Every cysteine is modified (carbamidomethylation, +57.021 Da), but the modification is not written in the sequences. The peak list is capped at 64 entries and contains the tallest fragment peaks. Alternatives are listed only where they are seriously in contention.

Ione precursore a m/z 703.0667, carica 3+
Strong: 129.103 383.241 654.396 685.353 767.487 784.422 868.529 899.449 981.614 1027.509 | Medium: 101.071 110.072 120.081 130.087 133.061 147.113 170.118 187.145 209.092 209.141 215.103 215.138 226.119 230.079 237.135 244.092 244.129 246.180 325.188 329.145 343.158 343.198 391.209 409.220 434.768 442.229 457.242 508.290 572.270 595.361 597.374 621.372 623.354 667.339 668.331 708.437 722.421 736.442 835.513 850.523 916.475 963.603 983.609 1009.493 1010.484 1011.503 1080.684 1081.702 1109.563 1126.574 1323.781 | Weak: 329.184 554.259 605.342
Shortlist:
1. DKVNDIVDQVITIGK[hydroxyisobutyryl]HVK - 90%
PTMs: hydroxyisobutyrylation on K15
Error: +4.6 ppm
Share of listed intensity explained: 82%
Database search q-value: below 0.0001
Protein match: Glutamate receptor 2 (Gria2, P23819)
Position in protein: 214-231
Neutral mass: 2106.178 Da
Explained peaks:
  147.11 y1
  246.18 y2
  383.24 y3
  597.37 y4
  654.40 y5
  767.49 y6
  868.53 y7
  434.77 y7++
  981.61 y8
  1080.68 y9
  244.13 b2
  343.20 b3
  457.24 b4
  572.27 b5
  685.35 b6
  784.42 b7
  899.45 b8
  1027.51 b9
  1126.57 b10
  129.10 y1-H2O
  130.09 y1-NH3
  850.52 y7-H2O
  963.60 y8-H2O
  226.12 b2-H2O
  325.19 b3-H2O
  554.26 b5-H2O
  667.34 b6-H2O
  668.33 b6-NH3
  1009.49 b9-H2O
  1010.48 b9-NH3
  187.15 internal IT-CO
  209.14 internal HV-CO
  215.10 internal VD
  215.14 internal IT
  230.08 internal ND
  237.14 internal HV
  244.09 internal DQ
  329.15 internal VND
  409.22 internal GK[hydroxyisobutyryl]H
  442.23 internal VNDI
  508.29 internal GK[hydroxyisobutyryl]HV
  101.07 immonium Q
  110.07 immonium H

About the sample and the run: The material is from Mus musculus. Proteins were digested with trypsin. MS2 spectra: HCD, acquired on Q Exactive Plus.